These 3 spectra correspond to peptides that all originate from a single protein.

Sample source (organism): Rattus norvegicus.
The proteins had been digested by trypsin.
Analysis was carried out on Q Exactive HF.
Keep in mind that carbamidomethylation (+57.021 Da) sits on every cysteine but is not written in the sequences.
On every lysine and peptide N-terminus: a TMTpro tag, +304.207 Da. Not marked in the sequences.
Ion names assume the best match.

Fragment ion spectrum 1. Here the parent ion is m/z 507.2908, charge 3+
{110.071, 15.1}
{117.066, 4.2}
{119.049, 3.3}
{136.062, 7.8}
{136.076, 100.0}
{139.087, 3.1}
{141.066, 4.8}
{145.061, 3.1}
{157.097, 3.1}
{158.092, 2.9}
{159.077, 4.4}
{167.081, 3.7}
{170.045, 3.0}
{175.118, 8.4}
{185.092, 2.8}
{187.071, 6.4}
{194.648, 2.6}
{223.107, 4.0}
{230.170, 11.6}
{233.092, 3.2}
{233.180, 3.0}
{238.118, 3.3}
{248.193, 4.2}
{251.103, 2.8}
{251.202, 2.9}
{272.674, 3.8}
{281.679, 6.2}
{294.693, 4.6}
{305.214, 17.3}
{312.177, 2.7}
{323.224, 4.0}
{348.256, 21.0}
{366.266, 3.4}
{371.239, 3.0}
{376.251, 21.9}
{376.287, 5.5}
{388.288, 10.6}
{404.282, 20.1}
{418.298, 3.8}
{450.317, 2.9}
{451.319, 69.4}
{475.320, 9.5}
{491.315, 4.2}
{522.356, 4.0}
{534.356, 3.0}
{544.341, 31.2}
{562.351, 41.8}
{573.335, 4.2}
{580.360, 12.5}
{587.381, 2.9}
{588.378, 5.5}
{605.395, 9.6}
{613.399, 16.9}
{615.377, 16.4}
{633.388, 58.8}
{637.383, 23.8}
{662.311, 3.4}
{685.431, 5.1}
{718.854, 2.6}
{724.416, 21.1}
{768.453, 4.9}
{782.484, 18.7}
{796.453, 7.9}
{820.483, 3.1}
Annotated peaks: 451.319 y1 +K, 580.360 y2 +E, 637.383 y3 +G, 724.416 y4 +S, 404.282 b1 +V, 475.320 b2 +A, 562.351 b3 +S, 633.388 b4 +A, 796.453 b5 +Y, 281.679 y2-18^2, 544.341 b3-18, 615.377 b4-18, 376.287 a1, 534.356 a3, 605.395 a4, 768.453 a5, 117.066 internal SG-28, 141.066 internal AS-18, 145.061 internal SG, 159.077 internal AS, 187.071 internal GE, 223.107 internal YS-28, 233.092 internal YS-18, 251.103 internal YS, 136.076 immonium Y, 305.214 tag ion
First choice: VASAYSGEK
Estimated confidence: 99%

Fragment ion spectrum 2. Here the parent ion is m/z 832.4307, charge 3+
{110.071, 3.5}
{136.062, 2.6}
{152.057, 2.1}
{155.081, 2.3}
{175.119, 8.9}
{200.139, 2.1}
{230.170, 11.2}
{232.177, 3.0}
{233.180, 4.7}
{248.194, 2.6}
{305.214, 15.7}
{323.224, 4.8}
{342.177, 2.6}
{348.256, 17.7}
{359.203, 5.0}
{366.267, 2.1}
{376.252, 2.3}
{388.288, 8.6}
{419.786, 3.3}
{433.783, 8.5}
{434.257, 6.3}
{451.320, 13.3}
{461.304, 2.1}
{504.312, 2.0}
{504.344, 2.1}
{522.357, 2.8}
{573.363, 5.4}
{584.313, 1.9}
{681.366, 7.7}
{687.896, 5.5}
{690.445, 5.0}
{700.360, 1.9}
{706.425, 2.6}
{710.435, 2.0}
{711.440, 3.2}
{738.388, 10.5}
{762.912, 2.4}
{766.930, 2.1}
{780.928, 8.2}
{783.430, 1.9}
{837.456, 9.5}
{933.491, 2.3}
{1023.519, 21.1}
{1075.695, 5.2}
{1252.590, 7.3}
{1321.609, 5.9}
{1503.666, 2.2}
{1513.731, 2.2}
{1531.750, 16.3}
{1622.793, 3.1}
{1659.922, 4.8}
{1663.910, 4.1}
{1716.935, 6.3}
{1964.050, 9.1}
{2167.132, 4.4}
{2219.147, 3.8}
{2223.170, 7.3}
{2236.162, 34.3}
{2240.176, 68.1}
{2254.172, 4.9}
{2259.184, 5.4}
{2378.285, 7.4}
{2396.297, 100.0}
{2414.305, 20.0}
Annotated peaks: 175.119 y1 +R, 359.203 y3 +PS, 584.313 y5 +PQ, 681.366 y6 +P, 738.388 y7 +G, 837.456 y8 +V, 1023.519 y10 +GE, 1252.590 y13 +GGD, 434.257 b1 +E, 433.783 b2^2 +K, 342.177 y3-17, 1321.609 y14-98, 1531.750 y16-98, 1964.050 y17-98, 573.363 b5-98^2, 687.896 b8-98^2, 780.928 b10-98^2, 1659.922 b11-98, 1716.935 b12-98, 2223.170 b17-98, 305.214 tag ion
First choice: EKPLS(ph)GGDGEVGPPQPSR
Estimated confidence: 99%

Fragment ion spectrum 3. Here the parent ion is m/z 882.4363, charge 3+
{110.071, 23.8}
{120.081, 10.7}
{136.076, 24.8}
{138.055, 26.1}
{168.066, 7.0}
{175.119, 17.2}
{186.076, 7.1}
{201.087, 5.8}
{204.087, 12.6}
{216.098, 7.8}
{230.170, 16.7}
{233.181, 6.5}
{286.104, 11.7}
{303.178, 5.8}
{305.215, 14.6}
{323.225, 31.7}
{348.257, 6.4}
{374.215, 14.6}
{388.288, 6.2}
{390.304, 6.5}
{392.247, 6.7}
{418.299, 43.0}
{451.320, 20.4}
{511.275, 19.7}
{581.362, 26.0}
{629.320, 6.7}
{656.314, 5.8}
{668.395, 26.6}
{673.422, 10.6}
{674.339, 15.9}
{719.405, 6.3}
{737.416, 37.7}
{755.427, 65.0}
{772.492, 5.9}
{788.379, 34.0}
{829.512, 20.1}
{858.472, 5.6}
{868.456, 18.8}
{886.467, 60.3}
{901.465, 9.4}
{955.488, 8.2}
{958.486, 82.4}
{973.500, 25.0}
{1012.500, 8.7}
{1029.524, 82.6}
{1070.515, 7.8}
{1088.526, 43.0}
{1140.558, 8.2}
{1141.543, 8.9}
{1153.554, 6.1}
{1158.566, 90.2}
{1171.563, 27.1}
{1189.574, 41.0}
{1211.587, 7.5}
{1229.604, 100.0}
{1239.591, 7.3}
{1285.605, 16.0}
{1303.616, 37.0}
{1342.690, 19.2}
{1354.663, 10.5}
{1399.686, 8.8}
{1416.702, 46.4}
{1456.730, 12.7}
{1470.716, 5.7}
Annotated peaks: 175.119 y1 +R, 303.178 y2 +Q, 374.215 y3 +A, 511.275 y4 +H, 674.339 y5 +Y, 788.379 y6 +N, 901.465 y7 +L, 958.486 y8 +G, 1029.524 y9 +A, 1158.566 y10 +E, 1229.604 y11 +A, 1342.690 y12 +L, 1456.730 y13 +N, 418.299 b1 +L, 581.362 b2 +Y, 668.395 b3 +S, 755.427 b4 +S, 886.467 b5 +M, 973.500 b6 +S, 1088.526 b7 +D, 1189.574 b8 +T, 1303.616 b9 +N, 1416.702 b10 +L, 1012.500 y9-17, 1140.558 y10-18, 1141.543 y10-17, 1211.587 y11-18, 737.416 b4-18, 868.456 b5-18, 955.488 b6-18, 1070.515 b7-18, 1171.563 b8-18, 1285.605 b9-18, 1399.686 b10-17, 1470.716 b11-17, 390.304 a1, 858.472 a5, 201.087 internal AE, 216.098 internal TN, 110.071 immonium H, 136.076 immonium Y, 305.215 tag ion
First choice: LYSSMSDTNLAEAGLNYHAQR
Estimated confidence: 99%

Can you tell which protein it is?
Protein bassoon (Bsn, O88778).